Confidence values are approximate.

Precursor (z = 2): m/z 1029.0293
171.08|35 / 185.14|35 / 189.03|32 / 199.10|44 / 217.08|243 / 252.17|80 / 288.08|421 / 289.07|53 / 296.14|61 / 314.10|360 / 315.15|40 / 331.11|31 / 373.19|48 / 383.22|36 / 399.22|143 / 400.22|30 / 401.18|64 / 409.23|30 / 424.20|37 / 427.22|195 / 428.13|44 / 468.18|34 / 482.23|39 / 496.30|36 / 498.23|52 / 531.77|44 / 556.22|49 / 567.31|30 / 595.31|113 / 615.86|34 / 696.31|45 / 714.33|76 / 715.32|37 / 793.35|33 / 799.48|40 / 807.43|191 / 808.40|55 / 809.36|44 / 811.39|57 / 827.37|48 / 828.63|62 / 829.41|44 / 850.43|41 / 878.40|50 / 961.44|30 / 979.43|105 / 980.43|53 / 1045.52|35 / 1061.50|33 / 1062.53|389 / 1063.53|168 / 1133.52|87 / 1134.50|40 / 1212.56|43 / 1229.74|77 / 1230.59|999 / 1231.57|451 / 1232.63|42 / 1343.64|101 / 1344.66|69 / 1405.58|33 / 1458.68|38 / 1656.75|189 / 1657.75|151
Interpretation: SEALPTDLPAPSAPDLTEPK(+8), 99%
Monoisotopic mass: 2056.0456 Da
Bonds covered: 14 of 19
Protein match: Glucosidase 2 subunit beta (PRKCSH, P14314)
Protein positions: 282-301
Species: Homo sapiens
Stretches of unproven order: S1-E2, P11-S12, P14-D15, T17-E18, P19-K20
Fragment annotation:
189.03 a2
199.10 b2-H2O
217.08 b2
252.17 y2
288.08 b3
373.19 a4
383.22 b4-H2O
401.18 b4
482.23 y4
498.23 b5
531.77 y10^2
567.31 y11^2
595.31 y5
615.86 y12^2
696.31 b7-H2O
714.33 b7
715.32 b7 isotope
799.48 a8
807.43 y7
808.40 y7 isotope
827.37 b8
878.40 y8
1045.52 y10-NH3
1062.53 y10
1063.53 y10 isotope
1133.52 y11
1134.50 y11 isotope
1212.56 y12-H2O
1230.59 y12
1231.57 y12 isotope
1343.64 y13
1344.66 y13 isotope
1458.68 y14
1656.75 y16
1657.75 y16 isotope

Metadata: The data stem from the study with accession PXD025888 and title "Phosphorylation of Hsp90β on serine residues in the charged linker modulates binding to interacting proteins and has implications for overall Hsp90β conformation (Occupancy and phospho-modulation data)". The sample is from Homo sapiens. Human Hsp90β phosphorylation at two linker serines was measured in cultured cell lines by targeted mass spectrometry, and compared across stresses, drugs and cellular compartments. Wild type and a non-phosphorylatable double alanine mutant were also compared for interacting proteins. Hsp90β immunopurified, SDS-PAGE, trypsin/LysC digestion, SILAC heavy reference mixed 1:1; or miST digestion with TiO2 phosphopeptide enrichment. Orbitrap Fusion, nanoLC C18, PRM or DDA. The measurements were made on Orbitrap Fusion. The fragment scans are low resolution (about ±0.5 m/z).